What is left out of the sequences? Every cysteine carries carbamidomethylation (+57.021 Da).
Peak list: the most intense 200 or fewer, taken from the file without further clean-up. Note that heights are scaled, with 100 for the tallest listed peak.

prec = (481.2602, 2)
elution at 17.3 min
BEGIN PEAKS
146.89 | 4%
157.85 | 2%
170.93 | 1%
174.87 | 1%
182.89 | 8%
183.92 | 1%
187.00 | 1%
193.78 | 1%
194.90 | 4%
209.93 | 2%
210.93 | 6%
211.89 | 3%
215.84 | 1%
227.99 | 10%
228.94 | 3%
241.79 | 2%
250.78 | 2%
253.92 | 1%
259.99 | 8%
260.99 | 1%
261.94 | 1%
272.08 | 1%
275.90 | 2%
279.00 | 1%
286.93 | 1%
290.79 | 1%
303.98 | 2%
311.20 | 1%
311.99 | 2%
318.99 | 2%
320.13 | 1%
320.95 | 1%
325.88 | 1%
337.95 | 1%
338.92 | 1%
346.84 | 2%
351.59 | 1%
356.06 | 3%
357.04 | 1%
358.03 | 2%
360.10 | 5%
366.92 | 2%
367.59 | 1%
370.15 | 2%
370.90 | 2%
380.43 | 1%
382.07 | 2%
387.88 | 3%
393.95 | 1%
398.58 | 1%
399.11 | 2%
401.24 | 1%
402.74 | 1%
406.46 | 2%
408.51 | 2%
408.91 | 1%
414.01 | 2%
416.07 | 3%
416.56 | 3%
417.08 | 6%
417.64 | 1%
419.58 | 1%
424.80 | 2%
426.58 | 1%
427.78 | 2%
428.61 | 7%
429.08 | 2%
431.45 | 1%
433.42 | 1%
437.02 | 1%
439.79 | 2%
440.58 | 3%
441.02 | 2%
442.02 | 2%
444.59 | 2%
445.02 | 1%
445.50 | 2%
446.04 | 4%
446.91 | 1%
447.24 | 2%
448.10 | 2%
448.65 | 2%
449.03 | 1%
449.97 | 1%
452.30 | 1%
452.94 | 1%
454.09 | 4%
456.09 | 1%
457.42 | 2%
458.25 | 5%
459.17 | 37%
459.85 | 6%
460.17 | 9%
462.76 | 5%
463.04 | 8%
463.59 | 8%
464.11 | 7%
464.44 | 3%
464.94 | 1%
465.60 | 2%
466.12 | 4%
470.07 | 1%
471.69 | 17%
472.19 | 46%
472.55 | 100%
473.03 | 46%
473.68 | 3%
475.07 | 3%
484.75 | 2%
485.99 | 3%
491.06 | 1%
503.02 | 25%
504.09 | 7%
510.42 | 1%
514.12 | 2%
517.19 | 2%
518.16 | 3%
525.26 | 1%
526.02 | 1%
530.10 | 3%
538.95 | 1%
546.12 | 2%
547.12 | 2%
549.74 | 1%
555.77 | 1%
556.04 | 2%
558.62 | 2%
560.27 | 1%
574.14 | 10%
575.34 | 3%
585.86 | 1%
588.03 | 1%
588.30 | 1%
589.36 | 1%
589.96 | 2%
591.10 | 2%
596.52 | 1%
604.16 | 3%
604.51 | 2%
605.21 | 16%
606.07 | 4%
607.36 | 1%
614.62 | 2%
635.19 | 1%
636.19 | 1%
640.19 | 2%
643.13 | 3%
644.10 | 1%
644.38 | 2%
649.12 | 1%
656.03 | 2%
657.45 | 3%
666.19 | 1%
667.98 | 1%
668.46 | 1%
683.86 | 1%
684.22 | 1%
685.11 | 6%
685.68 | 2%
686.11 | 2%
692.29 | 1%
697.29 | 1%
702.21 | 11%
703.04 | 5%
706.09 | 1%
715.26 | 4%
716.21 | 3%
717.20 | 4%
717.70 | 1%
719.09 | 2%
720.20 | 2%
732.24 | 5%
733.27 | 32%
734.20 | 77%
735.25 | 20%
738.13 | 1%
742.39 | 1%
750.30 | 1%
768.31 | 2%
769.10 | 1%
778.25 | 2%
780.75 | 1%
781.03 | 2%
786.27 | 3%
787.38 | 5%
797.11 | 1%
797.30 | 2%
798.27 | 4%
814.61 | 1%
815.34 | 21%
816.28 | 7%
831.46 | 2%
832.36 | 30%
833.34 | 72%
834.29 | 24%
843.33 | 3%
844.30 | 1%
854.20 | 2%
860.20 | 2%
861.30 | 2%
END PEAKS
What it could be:
1. KVCDAQLK	0.99
Modified residues: only the fixed ones | Molecular formula: C40H72N12O13S | Precursor error: -0.4 ppm | Explained intensity: 49% | Bond coverage: 5 of 7 | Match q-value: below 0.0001 | Measured neutral mass: 960.506 Da
Annotation: y1 146.89 | b2-NH3 210.93 | b2 227.99 | y2 259.99 | a3 360.10 | y4 459.17 | prec-H2O²⁺ 472.55 | prec-NH3²⁺ 473.03 | b4 503.02 | b4 13C 504.09 | b5 or y5 574.14 | b6 702.21 | b6 13C 703.04 | y6-NH3 717.20 | y6 734.20 | y6 13C 735.25 | b7-H2O 797.30 | b7-NH3 798.27 | b7 815.34 | y7 833.34 | y7 13C 834.29

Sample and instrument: Derived from Rhizobium cf. leguminosarum. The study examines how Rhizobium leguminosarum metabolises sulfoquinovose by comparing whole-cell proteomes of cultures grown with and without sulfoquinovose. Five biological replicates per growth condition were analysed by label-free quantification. Sample details: material: whole cell lysate; treatment: sulfoquinovose. Protein digestion was performed with trypsin. Spectra were recorded on LTQ Orbitrap Elite using CID fragmentation. MS2 resolution: low (0.5 m/z tolerance).